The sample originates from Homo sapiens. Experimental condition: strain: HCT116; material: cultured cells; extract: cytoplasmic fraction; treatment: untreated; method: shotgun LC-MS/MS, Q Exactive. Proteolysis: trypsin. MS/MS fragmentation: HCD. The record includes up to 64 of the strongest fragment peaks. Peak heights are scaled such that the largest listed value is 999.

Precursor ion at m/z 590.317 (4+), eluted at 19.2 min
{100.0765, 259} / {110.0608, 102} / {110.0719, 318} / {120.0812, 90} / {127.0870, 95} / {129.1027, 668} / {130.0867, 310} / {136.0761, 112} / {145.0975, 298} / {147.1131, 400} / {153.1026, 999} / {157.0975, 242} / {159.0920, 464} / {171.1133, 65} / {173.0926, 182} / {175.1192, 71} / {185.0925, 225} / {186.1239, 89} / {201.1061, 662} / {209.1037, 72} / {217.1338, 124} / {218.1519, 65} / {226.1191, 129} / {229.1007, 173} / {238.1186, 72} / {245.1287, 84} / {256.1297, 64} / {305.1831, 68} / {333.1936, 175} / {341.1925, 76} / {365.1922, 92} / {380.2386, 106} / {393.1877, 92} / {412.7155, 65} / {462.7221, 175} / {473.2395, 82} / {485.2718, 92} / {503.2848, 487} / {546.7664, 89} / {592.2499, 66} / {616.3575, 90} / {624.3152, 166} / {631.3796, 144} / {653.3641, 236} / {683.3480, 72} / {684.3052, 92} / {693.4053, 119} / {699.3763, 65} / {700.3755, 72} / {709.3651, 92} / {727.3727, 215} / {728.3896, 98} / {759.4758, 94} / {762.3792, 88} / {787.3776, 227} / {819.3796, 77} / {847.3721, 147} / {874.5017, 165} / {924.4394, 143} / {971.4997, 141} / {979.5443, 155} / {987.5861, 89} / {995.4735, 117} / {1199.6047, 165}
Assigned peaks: 147.11 = y1+ +K, 218.15 = y2+ +A, 305.18 = y3+ +S, 503.28 = y5+ +PT, 631.38 = y6+ +K, 759.48 = y7+ +K, 380.24 = y7++, 874.50 = y8+ +D, 987.59 = y9+ +I, 616.36 = y11++ +PF, 979.54 = y18++, 653.36 = y18+++, 173.09 = b2+ +AT, 129.10 = y1-H2O+, 130.09 = y1-NH3+, 485.27 = y5-H2O+, 145.10 = a2+, 341.19 = internal-PSR, 473.24 = internal-PFID, 120.08 = immonium F
What it could be: {"ATPMPSRPSTTPFIDKKPTSAK": "99%"}
Mods: none; Monoisotopic mass: 2357.2413 Da; Share of listed intensity explained: 35%; Backbone bonds with an ion: 11 of 21; Precursor neutral mass: 2357.239 Da; Order not fixed by the main ion series: A1-T2, P3-M4, P5-T11, P12-F13, P18-T19